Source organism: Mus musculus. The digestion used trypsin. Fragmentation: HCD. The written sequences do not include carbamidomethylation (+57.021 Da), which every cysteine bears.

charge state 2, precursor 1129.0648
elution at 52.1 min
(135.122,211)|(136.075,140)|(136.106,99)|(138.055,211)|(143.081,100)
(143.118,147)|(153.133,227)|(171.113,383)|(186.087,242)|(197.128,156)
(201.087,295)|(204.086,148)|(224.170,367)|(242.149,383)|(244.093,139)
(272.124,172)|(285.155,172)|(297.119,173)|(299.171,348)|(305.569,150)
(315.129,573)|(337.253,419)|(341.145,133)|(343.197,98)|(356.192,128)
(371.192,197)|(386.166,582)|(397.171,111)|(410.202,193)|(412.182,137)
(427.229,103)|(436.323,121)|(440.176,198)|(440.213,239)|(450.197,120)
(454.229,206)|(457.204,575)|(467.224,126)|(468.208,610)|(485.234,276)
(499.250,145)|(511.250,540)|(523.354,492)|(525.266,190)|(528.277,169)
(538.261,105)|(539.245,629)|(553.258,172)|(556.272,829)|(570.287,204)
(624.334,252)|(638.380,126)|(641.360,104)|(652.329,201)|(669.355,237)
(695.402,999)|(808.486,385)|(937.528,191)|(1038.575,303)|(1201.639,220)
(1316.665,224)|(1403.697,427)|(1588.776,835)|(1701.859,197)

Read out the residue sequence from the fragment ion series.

The precursor at m/z 1129.0648, charge 2+, has a neutral mass of 2256.115 Da.

y ions read from the C-terminal end; the starting point is water plus a proton (19.018):
y1 153.133: +134.115 = K(+6.02)
y2 224.170: +71.037 = A
y3 337.253: +113.083 = L/I
y4 436.323: +99.070 = V
y5 523.354: +87.031 = S
y6 638.380: +115.026 = D
y7 695.402: +57.022 = G
y8 808.486: +113.084 = L/I
y9 937.528: +129.042 = E
y10 1038.575: +101.047 = T
y11 1201.639: +163.064 = Y
y12 1316.665: +115.026 = D
y13 1403.697: +87.032 = S
y15 1588.776: +185.079 = maybe A + N, or G + Q; order not shown
y16 1701.859: +113.083 = L/I
Delta mass, final y ion to intact peptide (MH+): 555.26 = a gap, not read here

b series from the N-terminal end, starting value H+ (1.007):
b2 171.113: +170.106 = maybe A + V, or G + L/I; order not shown
b3 242.149: +71.036 = A
b4 371.192: +129.043 = E
b5 485.234: +114.042 = N
b6 556.272: +71.038 = A
b7 669.355: +113.083 = L/I

What the steps support is <gap 170.106>AENAL<gap 185.079>SDYTELGDSVLAK(+6); they leave the rest open. Leu and Ile weigh the same, so both are written L.

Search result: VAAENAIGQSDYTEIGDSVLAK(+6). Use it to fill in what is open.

- VA: calculated 170.106, observed 170.106
- GQ: calculated 185.080, observed 185.079
Peptide mass: 2256.122 Da (calculated).

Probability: 0.99
Fragment assignments: 153.133 is y1 | 224.170 is y2 | 337.253 is y3 | 436.323 is y4 | 523.354 is y5 | 638.380 is y6 | 695.402 is y7 | 808.486 is y8 | 937.528 is y9 | 1038.575 is y10 | 1201.639 is y11 | 1316.665 is y12 | 1403.697 is y13 | 1588.776 is y15 | 1701.859 is y16 | 171.113 is b2 | 242.149 is b3 | 371.192 is b4 | 485.234 is b5 | 556.272 is b6 | 669.355 is b7 | 135.122 is y1-18 | 136.106 is y1-17 | 467.224 is b5-18 | 468.208 is b5-17 | 538.261 is b6-18 | 539.245 is b6-17 | 652.329 is b7-17 | 143.118 is a2 | 343.197 is a4 | 528.277 is a6 | 641.360 is a7 | 143.081 is int(AA) | 186.087 is int(NA) | 201.087 is int(AE) | 244.093 is int(EN) | 272.124 is int(AAE) | 297.119 is int(AEN-18) | 299.171 is int(NAI) | 315.129 is int(AEN) | 356.192 is int(NAIG) | 386.166 is int(AAEN) | 136.075 is immonium Y